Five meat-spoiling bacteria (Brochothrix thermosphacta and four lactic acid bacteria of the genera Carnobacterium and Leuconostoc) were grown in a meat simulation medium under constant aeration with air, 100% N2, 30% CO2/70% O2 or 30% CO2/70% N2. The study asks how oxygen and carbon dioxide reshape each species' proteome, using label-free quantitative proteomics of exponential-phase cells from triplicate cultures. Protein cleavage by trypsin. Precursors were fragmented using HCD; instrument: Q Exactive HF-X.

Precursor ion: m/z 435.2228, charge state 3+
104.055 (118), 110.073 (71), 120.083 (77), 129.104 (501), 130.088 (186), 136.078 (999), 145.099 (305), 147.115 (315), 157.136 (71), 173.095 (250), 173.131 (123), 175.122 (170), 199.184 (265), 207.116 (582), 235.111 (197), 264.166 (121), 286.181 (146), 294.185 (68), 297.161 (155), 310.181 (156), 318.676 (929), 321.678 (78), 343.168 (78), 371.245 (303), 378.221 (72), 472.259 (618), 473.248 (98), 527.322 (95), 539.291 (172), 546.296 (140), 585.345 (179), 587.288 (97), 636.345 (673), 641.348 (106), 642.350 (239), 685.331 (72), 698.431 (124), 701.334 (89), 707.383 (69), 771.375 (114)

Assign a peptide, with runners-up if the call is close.
LKETMNNYYK
Match confidence: confident
Other candidates: none close

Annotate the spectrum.
M immonium at 104.055; y1-H2O at 129.104; y1-NH3 at 130.088; Y immonium at 136.078; y1 at 147.115; y2 at 310.181; y3 at 473.248; y4 at 587.288; y5 at 701.334
Likely interfering peptide: TAIIPNNK/2 at m/z 435.76, with b2 at 173.095; b3 at 286.181; y4 at 472.259; y5 at 585.345; y6 at 698.431